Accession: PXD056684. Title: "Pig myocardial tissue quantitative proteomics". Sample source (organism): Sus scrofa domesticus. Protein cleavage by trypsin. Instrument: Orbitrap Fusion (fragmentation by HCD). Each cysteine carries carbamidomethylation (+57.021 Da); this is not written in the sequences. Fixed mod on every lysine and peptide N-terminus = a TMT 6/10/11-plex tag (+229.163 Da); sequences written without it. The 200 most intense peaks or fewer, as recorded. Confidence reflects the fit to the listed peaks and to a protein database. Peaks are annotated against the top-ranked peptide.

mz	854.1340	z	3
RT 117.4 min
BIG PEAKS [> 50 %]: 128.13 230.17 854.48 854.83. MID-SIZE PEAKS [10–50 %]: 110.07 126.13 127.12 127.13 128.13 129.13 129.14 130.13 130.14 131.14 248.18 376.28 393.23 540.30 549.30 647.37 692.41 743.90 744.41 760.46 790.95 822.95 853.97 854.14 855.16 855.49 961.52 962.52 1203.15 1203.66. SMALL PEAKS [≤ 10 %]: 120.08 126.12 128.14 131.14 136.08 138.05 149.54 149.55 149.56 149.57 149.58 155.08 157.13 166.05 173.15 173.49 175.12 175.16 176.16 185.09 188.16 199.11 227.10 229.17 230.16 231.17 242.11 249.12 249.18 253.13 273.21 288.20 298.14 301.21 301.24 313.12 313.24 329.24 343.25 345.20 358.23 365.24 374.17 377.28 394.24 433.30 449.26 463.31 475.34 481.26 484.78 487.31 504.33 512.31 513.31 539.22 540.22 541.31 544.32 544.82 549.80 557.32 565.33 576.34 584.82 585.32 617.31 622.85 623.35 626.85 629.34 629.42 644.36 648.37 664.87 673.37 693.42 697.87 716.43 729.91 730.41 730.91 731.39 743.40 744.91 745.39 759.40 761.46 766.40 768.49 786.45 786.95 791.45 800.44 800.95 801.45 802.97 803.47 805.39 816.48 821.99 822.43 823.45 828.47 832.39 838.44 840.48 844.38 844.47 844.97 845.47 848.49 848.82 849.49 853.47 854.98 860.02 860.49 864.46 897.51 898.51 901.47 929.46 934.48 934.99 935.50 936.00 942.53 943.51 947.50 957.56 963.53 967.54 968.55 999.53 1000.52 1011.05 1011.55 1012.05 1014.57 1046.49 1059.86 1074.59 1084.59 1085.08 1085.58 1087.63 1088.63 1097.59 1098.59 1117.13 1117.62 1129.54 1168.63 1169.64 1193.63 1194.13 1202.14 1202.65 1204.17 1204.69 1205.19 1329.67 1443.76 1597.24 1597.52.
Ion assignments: 128.13 is tag reporter; 230.17 is intact tag; 130.14 is tag reporter; 128.13 is tag reporter; 961.52 is y7; 129.14 is tag reporter; 129.13 is tag reporter; 127.13 is tag reporter; 126.13 is tag reporter; 131.14 is tag reporter; 127.12 is tag reporter; 854.14 is precursor+++; 376.28 is y1; 130.13 is tag reporter; 744.41 is b8++ M+1; 393.23 is b1; 743.90 is b8++; 962.52 is y7 M+1; 692.41 is y4; 540.30 is b2; 800.44 is b9++; 1011.55 is y14++ M+1; 800.95 is b9++ M+1; 365.24 is a1; 1011.05 is y14++; 136.08 is imm. Y; 231.17 is intact tag M+1; 744.91 is b8++ M+2; 120.08 is imm. F; 947.50 is int(PEYAEK); 504.33 is y2; 512.31 is a2; 541.31 is b2 M+1; 693.42 is y4 M+1; 1084.59 is y15++; 864.46 is y6; 934.99 is b12++; 935.50 is b12++ M+1; 377.28 is y1 M+1; 1129.54 is b7; 1074.59 is y8; 936.00 is b12++ M+2; 963.53 is y7 M+2; 766.40 is b4; 131.14 is tag reporter; 394.24 is b1 M+1; 929.46 is b5; 374.17 is int(FPE); 1085.08 is y15++ M+1; 1085.58 is y15++ M+2; 901.47 is a5; 943.51 is y7-H2O; 513.31 is a2 M+1; 716.43 is y9++; 128.14 is tag reporter; 487.31 is y2-NH3; 801.45 is b9++ M+2; 126.12 is tag reporter; 481.26 is y7++
Assignment: YFPEYAEKIPGDSTQK
ID confidence: 99%
Modified residues: only the fixed ones | Chemical formula: C110[13C]12H185N22[15N]3O34 | Monoisotopic mass: 2559.3829 Da | Precursor mass error: -1.1 ppm | Bond coverage: 11 of 15 | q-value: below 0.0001 | Neutral mass: 2559.380 Da | Order not shown by the fragments: P3-E4, A6-E7, G11-D12, S13-T14
Probably mixed in: VNNSSLIGVGYTQTLRPGVK/3 at m/z 854.50, with 475.34 is y2; 557.32 is b3; 629.42 is y4; 644.36 is b4; 731.39 is b5; 844.47 is b6; 957.56 is b7